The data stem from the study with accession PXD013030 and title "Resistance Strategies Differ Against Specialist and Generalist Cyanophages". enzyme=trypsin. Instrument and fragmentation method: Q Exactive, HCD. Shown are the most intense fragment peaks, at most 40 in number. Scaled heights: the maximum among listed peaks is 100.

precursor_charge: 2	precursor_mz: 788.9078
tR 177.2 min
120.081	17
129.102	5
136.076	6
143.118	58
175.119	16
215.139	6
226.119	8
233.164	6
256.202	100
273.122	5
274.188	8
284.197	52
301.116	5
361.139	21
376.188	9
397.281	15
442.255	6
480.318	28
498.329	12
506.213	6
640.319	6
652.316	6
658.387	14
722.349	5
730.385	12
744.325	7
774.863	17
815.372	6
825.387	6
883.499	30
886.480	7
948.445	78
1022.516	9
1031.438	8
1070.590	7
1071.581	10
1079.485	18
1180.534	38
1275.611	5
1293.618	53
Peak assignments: 175.119 y1 | 722.349 y6 | 948.445 y8 | 1079.485 y9 | 1180.534 y10 | 1293.618 y11 | 284.197 b2 | 397.281 b3 | 498.329 b4 | 1275.611 y11-H2O | 480.318 b4-H2O | 143.118 a1 | 256.202 a2 | 215.139 LT internal
First choice: [+57.0215]-LILTMPESMSIER [0.55]
Observed mass: 1575.801 Da